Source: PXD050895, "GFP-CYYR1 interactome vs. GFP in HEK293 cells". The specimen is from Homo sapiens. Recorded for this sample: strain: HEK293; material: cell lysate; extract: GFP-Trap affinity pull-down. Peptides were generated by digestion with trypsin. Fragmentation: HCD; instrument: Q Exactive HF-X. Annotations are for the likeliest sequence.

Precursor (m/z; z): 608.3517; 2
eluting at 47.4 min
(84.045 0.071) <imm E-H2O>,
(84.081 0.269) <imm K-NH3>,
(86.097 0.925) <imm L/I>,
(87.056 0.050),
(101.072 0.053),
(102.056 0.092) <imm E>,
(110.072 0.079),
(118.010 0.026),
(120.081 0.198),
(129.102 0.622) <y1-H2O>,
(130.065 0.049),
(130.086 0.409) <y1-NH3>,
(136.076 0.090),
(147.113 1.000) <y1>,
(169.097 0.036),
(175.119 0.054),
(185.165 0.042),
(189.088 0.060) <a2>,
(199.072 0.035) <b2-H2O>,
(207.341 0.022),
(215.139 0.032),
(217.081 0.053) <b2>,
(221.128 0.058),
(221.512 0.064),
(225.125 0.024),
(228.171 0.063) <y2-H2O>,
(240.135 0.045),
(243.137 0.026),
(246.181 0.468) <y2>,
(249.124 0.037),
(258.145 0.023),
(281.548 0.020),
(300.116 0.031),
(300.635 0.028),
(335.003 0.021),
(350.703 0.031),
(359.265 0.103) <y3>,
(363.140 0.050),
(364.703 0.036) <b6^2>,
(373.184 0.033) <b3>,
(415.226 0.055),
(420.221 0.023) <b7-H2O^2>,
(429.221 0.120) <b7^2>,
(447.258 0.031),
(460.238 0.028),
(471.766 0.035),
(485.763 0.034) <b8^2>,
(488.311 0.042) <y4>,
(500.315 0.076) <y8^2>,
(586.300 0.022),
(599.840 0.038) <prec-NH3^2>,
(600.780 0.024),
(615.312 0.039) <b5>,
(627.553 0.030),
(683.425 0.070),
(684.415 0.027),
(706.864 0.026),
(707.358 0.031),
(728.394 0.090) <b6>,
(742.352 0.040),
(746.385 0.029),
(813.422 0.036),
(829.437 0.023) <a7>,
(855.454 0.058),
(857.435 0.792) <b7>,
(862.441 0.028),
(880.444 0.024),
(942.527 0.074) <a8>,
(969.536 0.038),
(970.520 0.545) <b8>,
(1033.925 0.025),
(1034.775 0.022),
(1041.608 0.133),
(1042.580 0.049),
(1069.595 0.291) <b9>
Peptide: SERELLEIVK
Confidence: firm
Formula: C53H94N14O18 | Calculated mass: 1214.6871 Da | Error: +1.5 ppm | Intensity explained: 76% | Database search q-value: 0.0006 | Neutral mass: 1214.689 Da